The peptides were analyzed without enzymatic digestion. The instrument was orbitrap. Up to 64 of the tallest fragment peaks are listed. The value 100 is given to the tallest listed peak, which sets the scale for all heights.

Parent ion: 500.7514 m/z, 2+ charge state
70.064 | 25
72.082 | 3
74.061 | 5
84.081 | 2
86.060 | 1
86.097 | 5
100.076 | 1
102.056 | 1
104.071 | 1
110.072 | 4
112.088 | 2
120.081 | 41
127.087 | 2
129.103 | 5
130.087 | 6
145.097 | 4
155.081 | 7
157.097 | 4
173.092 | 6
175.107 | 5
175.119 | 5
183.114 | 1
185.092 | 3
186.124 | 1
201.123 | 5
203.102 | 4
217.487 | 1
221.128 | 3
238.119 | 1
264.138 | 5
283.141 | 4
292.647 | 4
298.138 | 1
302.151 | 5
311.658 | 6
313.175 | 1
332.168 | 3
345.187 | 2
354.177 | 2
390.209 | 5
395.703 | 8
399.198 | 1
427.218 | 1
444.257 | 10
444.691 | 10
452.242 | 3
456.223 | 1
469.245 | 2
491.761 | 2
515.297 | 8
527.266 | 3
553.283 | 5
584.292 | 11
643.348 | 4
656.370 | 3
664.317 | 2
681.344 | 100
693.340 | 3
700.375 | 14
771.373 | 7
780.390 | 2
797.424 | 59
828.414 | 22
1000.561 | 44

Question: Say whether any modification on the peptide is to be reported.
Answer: Modifications to report: none.

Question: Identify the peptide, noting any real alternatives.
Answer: ATFPGHSQR - 0.99

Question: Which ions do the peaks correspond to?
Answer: y6 681.344 | Imm-F 120.081 | Imm-P 70.064 | y7 828.414 | y5 584.292 | b2-H2O 155.081 | b2 173.092 | b3-H2O 302.151 | Imm-T 74.061 | y1 175.119 | y4^2 264.138 | y3 390.209 | a2 145.097 | Imm-H 110.072 | y5^2 292.647 | y6-H2O^2 332.168 | y4 527.266 | Imm-R-NH3 112.088 | y6-NH3 664.317 | b5-H2O 456.223